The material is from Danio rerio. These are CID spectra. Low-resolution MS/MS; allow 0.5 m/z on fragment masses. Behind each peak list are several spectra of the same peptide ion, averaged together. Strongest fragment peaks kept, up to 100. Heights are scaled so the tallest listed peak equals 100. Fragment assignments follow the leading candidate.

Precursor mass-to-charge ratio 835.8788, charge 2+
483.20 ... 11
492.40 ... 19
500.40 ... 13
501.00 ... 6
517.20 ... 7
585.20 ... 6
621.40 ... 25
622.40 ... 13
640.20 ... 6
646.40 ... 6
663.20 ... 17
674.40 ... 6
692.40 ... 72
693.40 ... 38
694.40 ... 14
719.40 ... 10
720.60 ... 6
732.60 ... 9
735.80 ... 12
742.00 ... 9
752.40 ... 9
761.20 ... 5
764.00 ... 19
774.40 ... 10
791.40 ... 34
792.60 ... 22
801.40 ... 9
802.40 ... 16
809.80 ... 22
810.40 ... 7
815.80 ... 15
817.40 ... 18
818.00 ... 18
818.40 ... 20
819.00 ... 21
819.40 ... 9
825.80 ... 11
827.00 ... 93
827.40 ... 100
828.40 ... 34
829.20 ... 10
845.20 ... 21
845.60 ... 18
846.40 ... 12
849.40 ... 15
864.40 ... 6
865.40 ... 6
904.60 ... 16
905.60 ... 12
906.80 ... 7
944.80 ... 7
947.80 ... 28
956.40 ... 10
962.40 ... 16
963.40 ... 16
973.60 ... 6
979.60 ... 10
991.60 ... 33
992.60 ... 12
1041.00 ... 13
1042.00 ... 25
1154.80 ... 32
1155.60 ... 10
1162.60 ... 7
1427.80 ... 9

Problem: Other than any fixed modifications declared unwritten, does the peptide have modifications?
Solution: No, nothing to report.

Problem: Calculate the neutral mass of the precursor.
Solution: Mass (neutral) 1669.743 Da, computed as (m/z − 1.00728) × 2.

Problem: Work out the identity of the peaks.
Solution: y_5 (492.40) | y_6 +E (621.40) | y_7 +A (692.40) | y_8 +V (791.40) | y_9 +L (904.60) | y_10 +S (991.60) | y_11 +Y (1154.80) | y_14 +SGE (1427.80) | b_5 (517.20) | b_9 (979.60) | y_7-H2O (674.40) | y_10-H2O (973.60) | b_11-NH3 (1162.60) | precursor-H2O 2+ (827.00) | y_6 M+1 (622.40) | y_7 M+1 (693.40) | y_10 M+1 (992.60)

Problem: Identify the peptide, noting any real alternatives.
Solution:
1. QDSGEYSLVAENSSGK (almost certain)

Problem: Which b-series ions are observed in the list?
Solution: b5 and b9.

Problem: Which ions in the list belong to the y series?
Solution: y5, y6, y7, y8, y9, y10, y11 and y14.

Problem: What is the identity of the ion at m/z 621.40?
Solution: Ion: y_6. m/z: 621.40. Corresponds to the last 6 residues (ENSSGK), charge 1+.